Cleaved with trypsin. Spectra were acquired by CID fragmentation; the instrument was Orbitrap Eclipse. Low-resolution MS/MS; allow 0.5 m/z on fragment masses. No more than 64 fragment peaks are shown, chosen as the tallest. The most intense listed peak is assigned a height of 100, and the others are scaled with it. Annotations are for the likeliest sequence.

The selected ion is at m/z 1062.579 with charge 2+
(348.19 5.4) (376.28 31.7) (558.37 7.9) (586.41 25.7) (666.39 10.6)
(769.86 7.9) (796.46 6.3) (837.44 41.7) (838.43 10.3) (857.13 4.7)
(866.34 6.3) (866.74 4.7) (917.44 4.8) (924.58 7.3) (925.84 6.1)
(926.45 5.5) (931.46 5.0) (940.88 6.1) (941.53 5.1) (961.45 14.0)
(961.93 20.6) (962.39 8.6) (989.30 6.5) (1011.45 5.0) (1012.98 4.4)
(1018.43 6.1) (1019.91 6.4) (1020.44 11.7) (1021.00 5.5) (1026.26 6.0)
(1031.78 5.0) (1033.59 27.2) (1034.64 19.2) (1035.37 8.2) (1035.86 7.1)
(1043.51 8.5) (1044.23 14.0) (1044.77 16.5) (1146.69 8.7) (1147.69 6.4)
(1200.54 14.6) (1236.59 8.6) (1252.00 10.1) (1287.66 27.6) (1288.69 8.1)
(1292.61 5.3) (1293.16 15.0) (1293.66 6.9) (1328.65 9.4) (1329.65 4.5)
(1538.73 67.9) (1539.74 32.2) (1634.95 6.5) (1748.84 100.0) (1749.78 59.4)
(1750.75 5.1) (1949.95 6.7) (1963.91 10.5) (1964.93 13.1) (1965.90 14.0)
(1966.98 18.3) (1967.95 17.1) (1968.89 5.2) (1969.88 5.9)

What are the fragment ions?
837.44 -> y6, 1200.54 -> y9, 1328.65 -> y10, 1538.73 -> y12, 769.86 -> y12++, 1748.84 -> y14, 376.28 -> b1, 586.41 -> b3, 796.46 -> b5, 924.58 -> b6, 1287.66 -> b9, 1634.95 -> b12, 1949.95 -> b14, 1035.37 -> y8-H2O, 666.39 -> b4-NH3, 348.19 -> a1, 558.37 -> a3, 838.43 -> y6 isotope, 1288.69 -> b9 isotope, 1329.65 -> y10 isotope, 1539.74 -> y12 isotope, 1749.78 -> y14 isotope

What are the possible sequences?
(tmtpro)-APLPLQFTDYALWER, probability 99%

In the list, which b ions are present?
b1, b3, b5, b6, b9, b12 and b14.

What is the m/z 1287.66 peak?
The identity of the m/z 1287.66 peak is b9: the first 9 residues (APLPLQFTD), charge 1+.